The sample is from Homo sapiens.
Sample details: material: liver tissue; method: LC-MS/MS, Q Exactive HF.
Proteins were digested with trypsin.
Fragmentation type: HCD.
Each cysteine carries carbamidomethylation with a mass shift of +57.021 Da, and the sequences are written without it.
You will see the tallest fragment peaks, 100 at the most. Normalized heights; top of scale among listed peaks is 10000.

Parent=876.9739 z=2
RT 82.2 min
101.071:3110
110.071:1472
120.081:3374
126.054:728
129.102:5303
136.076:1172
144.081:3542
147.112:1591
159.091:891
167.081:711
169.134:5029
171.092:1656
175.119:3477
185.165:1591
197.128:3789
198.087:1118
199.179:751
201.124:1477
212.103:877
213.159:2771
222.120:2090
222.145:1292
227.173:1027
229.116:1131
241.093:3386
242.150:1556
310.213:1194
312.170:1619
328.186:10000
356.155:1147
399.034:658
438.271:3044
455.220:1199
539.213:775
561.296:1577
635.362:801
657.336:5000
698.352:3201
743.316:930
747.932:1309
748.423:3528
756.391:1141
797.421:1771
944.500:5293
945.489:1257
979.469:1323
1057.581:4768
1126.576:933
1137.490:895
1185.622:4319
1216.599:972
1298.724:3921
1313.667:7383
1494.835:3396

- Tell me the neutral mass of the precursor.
  Neutral mass = 2 × (m/z − 1.00728) = 1751.933 Da.

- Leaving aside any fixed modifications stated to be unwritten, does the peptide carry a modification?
  Yes. Modification list: carbamylation on the N-terminus.

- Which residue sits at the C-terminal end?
  Arginine (R)

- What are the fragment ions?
  175.12: y(1)
561.30: y(5)
698.35: y(6)
797.42: y(7)
944.50: y(8)
1057.58: y(9)
1185.62: y(10)
1298.72: y(11)
1494.84: y(13)
747.93: y(13)++
356.16: b(3)
455.22: b(4)
241.09: b(2)-H2O
310.21: PVL internal
438.27: QPVL internal
101.07: Q immonium
110.07: H immonium
120.08: F immonium

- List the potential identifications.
  [+43.0058]-SQPVLQIFVHGESLR - 0.99

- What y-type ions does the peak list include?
  y1, y5, y6, y7, y8, y9, y10, y11 and y13.

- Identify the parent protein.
  Long-chain-fatty-acid--CoA ligase 5 (ACSL5, Q9ULC5), residues 565 to 579.

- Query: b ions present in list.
  b3 and b4.

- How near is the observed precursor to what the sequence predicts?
  By calculation the m/z is 876.9732, which means an error of +0.8 ppm.